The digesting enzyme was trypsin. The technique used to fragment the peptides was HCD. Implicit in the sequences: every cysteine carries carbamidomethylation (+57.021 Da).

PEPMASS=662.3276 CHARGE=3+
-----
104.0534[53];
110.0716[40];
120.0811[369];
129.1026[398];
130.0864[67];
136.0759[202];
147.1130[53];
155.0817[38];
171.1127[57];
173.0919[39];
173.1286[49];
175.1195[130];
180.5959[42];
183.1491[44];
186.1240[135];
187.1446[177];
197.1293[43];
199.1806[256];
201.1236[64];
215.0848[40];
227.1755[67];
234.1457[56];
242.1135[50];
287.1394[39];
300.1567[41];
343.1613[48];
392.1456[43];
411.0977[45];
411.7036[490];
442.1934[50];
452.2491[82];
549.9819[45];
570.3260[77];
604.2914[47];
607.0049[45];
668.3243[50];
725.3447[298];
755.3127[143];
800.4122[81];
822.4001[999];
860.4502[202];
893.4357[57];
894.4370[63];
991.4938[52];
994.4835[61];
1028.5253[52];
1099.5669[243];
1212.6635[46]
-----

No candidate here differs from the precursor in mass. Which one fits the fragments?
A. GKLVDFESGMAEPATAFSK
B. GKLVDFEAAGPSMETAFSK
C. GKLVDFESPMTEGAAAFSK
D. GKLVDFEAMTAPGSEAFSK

D
Totals of matched b and y ions: 4 for A, 5 for B, 4 for C and 12 for D.

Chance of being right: 0.99
What each peak is: imm M = 104.0534 | imm F = 120.0811 | y1-H2O = 129.1026 | y1-NH3 = 130.0864 | y1 = 147.1130 | PG internal = 155.0817 | TA internal = 173.0919 | b2 = 186.1240 | y2 = 234.1457 | PGS internal = 242.1135 | DFE internal = 392.1456 | y8++ = 411.7036 | PGSEA internal = 442.1934 | y4 = 452.2491 | y6 = 668.3243 | y7 = 725.3447 | y8 = 822.4001 | b8 = 860.4502 | y9 = 893.4357 | y9 isotope = 894.4370 | b9 = 991.4938 | y10 = 994.4835